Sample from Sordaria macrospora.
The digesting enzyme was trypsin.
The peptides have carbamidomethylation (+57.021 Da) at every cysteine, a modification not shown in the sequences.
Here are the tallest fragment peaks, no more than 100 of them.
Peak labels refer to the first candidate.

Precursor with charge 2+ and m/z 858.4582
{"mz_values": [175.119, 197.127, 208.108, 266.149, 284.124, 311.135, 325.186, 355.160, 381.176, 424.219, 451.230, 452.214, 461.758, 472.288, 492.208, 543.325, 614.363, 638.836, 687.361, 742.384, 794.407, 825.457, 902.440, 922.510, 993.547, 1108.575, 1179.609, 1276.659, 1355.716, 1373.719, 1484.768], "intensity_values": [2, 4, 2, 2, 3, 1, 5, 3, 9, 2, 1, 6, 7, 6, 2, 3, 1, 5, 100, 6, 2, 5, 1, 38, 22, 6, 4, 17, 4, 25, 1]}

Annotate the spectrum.
175.119 = y1; 472.288 = y4; 543.325 = y5; 614.363 = y6; 825.457 = y8; 922.510 = y9; 461.758 = y9²⁺; 993.547 = y10; 1108.575 = y11; 1179.609 = y12; 1276.659 = y13; 638.836 = y13²⁺; 1373.719 = y14; 687.361 = y14²⁺; 794.407 = b8; 1355.716 = y14-H2O; 742.384 = y15-H2O²⁺; 197.127 = b2-H2O; 325.186 = b3-H2O; 266.149 = internal PPA; 284.124 = internal PAD; 355.160 = internal PADA; 381.176 = internal PPAD; 424.219 = internal TQPP; 451.230 = internal PPNAA; 452.214 = internal PPADA

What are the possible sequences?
{"ITQPPADAPPNAAPTVR": "99%"}